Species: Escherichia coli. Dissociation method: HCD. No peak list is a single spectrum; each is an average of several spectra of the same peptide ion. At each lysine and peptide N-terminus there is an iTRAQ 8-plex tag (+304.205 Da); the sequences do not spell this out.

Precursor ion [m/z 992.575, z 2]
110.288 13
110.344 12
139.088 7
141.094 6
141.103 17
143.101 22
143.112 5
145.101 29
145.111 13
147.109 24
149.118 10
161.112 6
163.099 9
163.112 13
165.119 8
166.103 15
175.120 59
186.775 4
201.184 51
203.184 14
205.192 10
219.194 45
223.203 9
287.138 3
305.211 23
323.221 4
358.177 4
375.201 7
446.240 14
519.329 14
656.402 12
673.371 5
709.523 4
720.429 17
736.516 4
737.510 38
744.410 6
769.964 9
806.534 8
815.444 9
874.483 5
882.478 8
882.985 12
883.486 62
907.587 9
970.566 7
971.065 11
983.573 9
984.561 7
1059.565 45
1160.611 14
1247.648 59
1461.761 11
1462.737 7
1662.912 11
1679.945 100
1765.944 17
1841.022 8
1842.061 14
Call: KSTPFAAQVAAER (0.99)
Modified residues: only the fixed ones
Chemical formula: C74[13C]14H146N24[15N]2O25
Explained intensity: 36%
Cleavages seen: 10 of 12
Species: Escherichia coli
Ions assigned: y(1) (175.120) | y(3) (375.201) | y(4) (446.240) | y(6) (673.371) | y(7) (744.410) | y(8) (815.444) | y(10) (1059.565) | y(11) (1160.611) | y(12) (1247.648) | b(1) (737.510) | b(7) 2+ (656.402) | b(8) 2+ (720.429) | b(9) 2+ (769.964) | y(2)-NH3 (287.138) | y(3)-NH3 (358.177) | b(2)-H2O (806.534) | b(3)-H2O (907.587) | a(1) (709.523) | p-H2O 2+ (983.573) | cleaved tag (305.211)